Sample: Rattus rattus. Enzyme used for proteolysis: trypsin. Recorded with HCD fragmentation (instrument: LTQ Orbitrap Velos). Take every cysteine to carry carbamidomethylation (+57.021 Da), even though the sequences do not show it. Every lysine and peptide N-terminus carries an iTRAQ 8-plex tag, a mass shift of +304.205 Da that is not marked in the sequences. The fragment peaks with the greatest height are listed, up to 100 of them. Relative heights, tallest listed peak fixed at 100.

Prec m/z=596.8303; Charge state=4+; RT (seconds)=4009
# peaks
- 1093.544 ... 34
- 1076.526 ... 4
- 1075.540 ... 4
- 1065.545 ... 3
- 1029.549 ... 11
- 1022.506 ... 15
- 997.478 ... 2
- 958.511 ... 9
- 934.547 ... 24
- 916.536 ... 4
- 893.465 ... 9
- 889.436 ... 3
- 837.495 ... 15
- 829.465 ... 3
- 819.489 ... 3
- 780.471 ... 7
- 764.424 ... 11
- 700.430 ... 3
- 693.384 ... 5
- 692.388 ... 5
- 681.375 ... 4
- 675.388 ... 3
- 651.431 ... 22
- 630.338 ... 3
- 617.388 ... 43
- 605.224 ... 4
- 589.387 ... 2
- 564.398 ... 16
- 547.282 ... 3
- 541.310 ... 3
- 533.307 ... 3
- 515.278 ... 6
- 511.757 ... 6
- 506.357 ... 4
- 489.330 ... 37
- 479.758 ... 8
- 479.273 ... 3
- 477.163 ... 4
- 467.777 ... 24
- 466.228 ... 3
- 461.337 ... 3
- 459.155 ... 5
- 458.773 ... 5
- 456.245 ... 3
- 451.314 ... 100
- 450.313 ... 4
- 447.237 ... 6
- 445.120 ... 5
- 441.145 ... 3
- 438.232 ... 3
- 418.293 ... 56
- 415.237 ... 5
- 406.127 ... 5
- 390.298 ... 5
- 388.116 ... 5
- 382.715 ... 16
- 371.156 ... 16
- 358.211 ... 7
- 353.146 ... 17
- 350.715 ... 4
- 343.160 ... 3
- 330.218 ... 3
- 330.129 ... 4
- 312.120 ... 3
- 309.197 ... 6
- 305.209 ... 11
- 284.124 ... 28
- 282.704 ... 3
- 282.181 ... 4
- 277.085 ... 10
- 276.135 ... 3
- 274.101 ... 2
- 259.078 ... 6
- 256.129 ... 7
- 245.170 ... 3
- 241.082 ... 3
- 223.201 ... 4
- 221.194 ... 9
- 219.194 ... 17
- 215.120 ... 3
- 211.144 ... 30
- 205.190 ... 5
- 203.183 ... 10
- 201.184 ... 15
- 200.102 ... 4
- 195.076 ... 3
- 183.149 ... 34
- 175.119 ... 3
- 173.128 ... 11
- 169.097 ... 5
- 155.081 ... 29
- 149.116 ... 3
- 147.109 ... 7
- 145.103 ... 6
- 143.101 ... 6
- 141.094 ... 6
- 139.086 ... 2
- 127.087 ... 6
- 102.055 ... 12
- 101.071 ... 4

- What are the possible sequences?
  * LAQM(+15.99)EEAPLFPGESIK (confident, 99%)

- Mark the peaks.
  immonium Q 101.07 | immonium E 102.06 | int(PG-CO) 127.09 | int(PG) 155.08 | int(AP) 169.10 | int(PL-CO) 183.15 | int(AQ) 200.10 | int(PL) 211.14 | int(M(+15.99)E-H2O) 259.08 | int(GES) 274.10 | int(M(+15.99)E) 277.09 | int(APL) 282.18 | y2++ 282.70 | int(PGE) 284.12 | intact tag 305.21 | int(EEA-H2O) 312.12 | int(EEA) 330.13 | int(PLF) 358.21 | int(PGES) 371.16 | int(M(+15.99)EE-H2O) 388.12 | a1 390.30 | int(M(+15.99)EE) 406.13 | int(LFPG) 415.24 | b1 418.29 | y1 451.31 | y6-H2O++ 458.77 | a2 461.34 | y6++ 467.78 | int(M(+15.99)EEA) 477.16 | b2 489.33 | y7++ 541.31 | y2 564.40 | b3 617.39 | y3 651.43 | b4-CH4SO 700.43 | b4 764.42 | y4 780.47 | y5-H2O 819.49 | b5-CH4SO 829.47 | y5 837.50 | b5 893.47 | y6-H2O 916.54 | y6 934.55 | b6-CH4SO 958.51 | b6 1022.51 | b7-CH4SO 1029.55 | a7 1065.55 | b7-H2O 1075.54 | b7-NH3 1076.53 | b7 1093.54

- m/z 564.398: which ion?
  What appears at m/z 564.398 is y2, namely the last 2 residues (IK), charge 1+.

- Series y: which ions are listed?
  y1, y2, y3, y4, y5, y6 and y7.

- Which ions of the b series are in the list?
  b1, b2, b3, b4, b5, b6 and b7.

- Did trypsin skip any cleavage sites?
  No site was missed.